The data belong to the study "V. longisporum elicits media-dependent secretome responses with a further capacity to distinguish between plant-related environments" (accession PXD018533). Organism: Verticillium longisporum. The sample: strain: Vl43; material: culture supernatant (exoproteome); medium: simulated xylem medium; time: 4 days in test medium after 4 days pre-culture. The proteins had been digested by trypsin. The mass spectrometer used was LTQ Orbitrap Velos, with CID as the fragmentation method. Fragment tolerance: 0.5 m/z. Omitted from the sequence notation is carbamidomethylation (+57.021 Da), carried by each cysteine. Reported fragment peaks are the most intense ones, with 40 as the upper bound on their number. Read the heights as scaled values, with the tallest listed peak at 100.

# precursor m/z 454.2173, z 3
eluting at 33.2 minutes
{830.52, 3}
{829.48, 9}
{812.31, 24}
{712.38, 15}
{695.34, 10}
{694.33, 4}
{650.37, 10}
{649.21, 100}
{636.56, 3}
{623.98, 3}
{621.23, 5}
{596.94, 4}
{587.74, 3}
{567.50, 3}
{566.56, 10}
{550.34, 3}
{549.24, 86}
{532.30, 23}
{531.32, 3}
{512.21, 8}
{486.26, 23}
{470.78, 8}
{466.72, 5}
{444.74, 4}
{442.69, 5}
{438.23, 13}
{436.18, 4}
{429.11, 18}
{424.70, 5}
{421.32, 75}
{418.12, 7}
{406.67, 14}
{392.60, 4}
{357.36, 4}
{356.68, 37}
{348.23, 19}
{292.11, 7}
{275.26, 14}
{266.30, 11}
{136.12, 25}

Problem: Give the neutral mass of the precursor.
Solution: Evaluating 3 × (m/z − 1.00728) gives 1359.630 Da.

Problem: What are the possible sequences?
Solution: APFIGYYQNCK
ID confidence: almost certain

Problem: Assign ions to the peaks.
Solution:
  136.12 imm. Y
  275.26 y4^2
  356.68 y5^2
  406.67 b7^2
  421.32 y3
  429.11 b4
  438.23 y6^2
  466.72 y7^2
  470.78 b8^2
  486.26 b5
  531.32 y4-18
  532.30 y4-17
  549.24 y4
  550.34 y4+i
  596.94 y9^2
  649.21 b6
  650.37 b6+i
  695.34 y5-17
  712.38 y5
  812.31 b7

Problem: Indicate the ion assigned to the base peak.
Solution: The signal at m/z 649.21 corresponds to b6, namely the first 6 residues (APFIGY), charge 1+.

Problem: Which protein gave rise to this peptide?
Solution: Crh-like protein (BN1708_003385, A0A0G4LG79), residues 279 to 289 (shared; other genes: 3).

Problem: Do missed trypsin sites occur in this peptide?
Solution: Zero missed sites.

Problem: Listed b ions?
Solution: b4, b5, b6, b7 and b8.